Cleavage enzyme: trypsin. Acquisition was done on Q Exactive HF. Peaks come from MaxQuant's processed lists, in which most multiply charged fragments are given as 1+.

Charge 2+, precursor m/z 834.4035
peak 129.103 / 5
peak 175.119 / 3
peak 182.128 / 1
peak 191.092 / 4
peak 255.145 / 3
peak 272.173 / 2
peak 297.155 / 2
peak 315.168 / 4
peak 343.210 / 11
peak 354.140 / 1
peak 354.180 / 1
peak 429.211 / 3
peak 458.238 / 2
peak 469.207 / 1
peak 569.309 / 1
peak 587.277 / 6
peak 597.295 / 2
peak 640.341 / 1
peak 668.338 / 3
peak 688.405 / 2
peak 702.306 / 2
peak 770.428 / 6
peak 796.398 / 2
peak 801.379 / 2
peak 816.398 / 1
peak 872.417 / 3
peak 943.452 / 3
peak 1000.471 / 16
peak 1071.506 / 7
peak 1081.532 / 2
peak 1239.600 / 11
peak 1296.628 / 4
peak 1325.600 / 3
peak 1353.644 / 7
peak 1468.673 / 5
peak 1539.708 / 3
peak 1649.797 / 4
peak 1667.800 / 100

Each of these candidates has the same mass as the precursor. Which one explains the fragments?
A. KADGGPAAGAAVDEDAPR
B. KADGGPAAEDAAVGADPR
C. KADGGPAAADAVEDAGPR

Chosen: A (KADGGPAAGAAVDEDAPR).

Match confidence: 99%
Fragment annotation: 175.119: y1, 182.128: b2-18, 255.145: y2-17, 272.173: y2, 297.155: b3-18, 315.168: b3, 343.210: y3, 354.180: b4-18, 429.211: b5, 458.238: y4, 569.309: a7, 587.277: y5, 597.295: b7, 640.341: a8, 668.338: b8, 702.306: y6, 796.398: b10, 801.379: y7, 872.417: y8, 943.452: y9, 1000.471: y10, 1071.506: y11, 1081.532: b13, 1239.600: y13, 1296.628: y14, 1325.600: b15, 1353.644: y15, 1468.673: y16, 1539.708: y17, 1667.800: parent